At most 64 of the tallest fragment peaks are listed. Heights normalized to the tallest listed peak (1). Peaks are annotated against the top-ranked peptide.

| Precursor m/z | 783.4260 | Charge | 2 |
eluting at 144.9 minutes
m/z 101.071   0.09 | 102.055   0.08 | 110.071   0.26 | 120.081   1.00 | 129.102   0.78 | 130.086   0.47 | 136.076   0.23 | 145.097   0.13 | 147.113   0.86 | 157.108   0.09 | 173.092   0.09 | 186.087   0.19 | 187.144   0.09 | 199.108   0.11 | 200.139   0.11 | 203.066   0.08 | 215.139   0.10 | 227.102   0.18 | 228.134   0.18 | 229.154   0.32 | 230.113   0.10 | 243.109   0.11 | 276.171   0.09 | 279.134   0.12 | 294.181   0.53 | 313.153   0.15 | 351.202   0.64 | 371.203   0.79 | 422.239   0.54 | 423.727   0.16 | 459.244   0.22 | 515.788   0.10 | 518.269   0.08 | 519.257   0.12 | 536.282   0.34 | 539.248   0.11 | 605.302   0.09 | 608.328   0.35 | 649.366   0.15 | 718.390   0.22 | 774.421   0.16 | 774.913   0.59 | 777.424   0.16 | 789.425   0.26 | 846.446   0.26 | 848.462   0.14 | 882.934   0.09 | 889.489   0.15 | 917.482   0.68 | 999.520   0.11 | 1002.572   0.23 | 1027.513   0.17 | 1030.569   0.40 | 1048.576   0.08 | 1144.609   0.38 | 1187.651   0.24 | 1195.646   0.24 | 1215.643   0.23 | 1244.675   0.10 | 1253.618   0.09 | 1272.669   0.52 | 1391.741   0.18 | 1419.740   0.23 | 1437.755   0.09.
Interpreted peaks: 120.081 -> imm F, 129.102 -> y1-H2O, 130.086 -> y1-NH3, 147.113 -> y1, 186.087 -> int NA, 200.139 -> int LN-CO, 228.134 -> int LN, 243.109 -> int NAG, 276.171 -> y2-H2O, 294.181 -> y2, 351.202 -> y3, 371.203 -> b3, 422.239 -> y4, 423.727 -> b8 2+, 459.244 -> b9 2+, 515.788 -> b10 2+, 518.269 -> b4, 519.257 -> y5-NH3, 536.282 -> y5, 605.302 -> b5, 608.328 -> b12 2+, 649.366 -> y6, 718.390 -> b6, 774.421 -> parent-H2O 2+, 774.913 -> parent-NH3 2+, 777.424 -> y8, 789.425 -> b7, 846.446 -> b8, 848.462 -> y9, 889.489 -> a9, 917.482 -> b9, 1002.572 -> a10, 1030.569 -> b10, 1048.576 -> y11, 1144.609 -> b11, 1187.651 -> a12, 1195.646 -> y12, 1215.643 -> b12, 1244.675 -> a13, 1272.669 -> b13, 1391.741 -> y14-H2O, 1419.740 -> b14
Top candidate: RVDFSLAGALNAGFK
Posterior probability: 0.99
Elemental formula: C71H112N20O20
Theoretical neutral mass: 1564.8362 Da
Precursor error: +0.8 ppm
Intensity explained: 82%
Cleavages seen: 12 of 14
Termini: one end was not made by the enzyme
Order not shown by the fragments: R1-D3

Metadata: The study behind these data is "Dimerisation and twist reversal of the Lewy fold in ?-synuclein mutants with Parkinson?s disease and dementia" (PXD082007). Organism of origin: Homo sapiens. Experimental condition: material: brain; extract: sarkosyl-insoluble fraction; method: label-free LC-MS/MS, Q Exactive Plus. The protease here was trypsin. Fragment ions were generated by HCD.